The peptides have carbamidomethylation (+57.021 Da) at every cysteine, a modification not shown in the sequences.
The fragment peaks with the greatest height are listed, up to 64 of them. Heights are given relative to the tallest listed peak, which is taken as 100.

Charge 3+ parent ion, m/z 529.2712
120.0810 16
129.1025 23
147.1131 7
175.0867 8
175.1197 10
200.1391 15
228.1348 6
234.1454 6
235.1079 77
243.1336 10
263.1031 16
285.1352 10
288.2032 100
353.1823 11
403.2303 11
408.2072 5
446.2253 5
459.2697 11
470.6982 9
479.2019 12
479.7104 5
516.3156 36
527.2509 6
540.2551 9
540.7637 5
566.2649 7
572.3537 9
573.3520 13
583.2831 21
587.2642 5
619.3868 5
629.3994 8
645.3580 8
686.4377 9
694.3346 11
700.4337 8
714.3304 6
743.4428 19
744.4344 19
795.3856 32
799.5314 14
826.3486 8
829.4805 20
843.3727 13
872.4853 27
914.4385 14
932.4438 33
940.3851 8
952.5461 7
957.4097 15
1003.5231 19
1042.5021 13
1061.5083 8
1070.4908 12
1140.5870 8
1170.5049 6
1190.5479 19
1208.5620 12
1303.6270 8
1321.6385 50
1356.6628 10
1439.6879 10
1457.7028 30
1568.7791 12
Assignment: KTTDHMENILDIR
Estimated confidence: 99%
Mass error: -0.8 ppm
Explained intensity: 43%
Bonds covered: 11 of 12
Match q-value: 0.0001
Order not fixed by the main ion series: T3-D4
Assignments:
175.12 → y1
200.14 → internal NI-CO
228.13 → internal NI
288.20 → y2
403.23 → y3
446.23 → b4
470.70 → b8-NH3++
516.32 → y4
566.26 → b5-NH3
583.28 → b5
629.40 → y5
714.33 → b6
743.44 → y6
826.35 → b7-NH3
843.37 → b7
872.49 → y7
940.39 → b8-NH3
957.41 → b8
1003.52 → y8
1042.50 → a9
1070.49 → b9
1140.59 → y9
1356.66 → y11
1439.69 → y12-H2O
1457.70 → y12

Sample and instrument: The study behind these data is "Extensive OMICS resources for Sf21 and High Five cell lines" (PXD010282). The study covers Spodoptera frugiperda and Trichoplusia ni. Digestion enzyme: trypsin. The software merged each recognised isotope cluster into one peak at charge 1.